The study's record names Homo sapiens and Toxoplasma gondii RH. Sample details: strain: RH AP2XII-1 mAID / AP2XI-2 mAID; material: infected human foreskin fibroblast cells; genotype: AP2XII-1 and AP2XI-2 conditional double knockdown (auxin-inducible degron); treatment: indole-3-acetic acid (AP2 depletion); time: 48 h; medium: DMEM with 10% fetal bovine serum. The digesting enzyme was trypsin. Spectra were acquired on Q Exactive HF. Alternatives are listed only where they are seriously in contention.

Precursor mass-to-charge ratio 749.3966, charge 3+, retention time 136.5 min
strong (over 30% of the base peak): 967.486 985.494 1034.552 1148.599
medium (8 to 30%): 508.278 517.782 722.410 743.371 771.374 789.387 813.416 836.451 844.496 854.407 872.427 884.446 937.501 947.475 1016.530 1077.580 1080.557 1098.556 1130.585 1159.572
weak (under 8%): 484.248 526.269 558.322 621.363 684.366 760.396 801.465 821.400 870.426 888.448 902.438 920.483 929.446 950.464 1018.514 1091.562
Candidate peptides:
* IGEAAKNEATINPTNTLFDVK, high, 99%
Molecular formula: C98H160N26O34 | Theoretical neutral mass: 2245.1590 Da | Bonds covered: 11 of 20 | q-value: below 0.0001 | Taxon: Toxoplasma gondii | Measured neutral mass: 2245.168 Da
Marked peaks: 1034.55: y9, 985.49: b10, 967.49: b10-18, 1148.60: y10, 937.50: y8, 836.45: y7, 884.45: b9, 1016.53: y9-18, 813.42: b8, 517.78: y9(2+), 1080.56: b11-18, 1130.59: y10-18, 508.28: y4, 722.41: y6, 920.48: y8-17, 684.37: b7, 484.25: b10-18(2+), 621.36: y5